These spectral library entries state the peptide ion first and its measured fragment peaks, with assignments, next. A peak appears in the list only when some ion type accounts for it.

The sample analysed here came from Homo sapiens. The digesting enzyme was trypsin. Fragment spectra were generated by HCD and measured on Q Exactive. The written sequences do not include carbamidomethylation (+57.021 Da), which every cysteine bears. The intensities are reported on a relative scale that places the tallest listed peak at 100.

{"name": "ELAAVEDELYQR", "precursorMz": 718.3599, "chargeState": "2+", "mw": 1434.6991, "masses": [215.140,296.163,952.446,175.120,243.135,1051.501,823.392,708.366,1193.581,314.173,1122.537,136.076,579.327,367.197,102.056,466.243,101.072,225.125,303.180,385.212,229.120], "heights": [100,52,51,49,43,41,31,30,27,27,27,21,21,19,19,19,11,10,8,8,7], "assignment": ["a2","b3-18","y7","y1","b2","y8","y6","y5","y10","b3","y9","Y immonium","y4","b4-18","a1","y3","Q immonium","b2-18","y2","b4","internal-VE"]}
Confidence: almost certain, 99%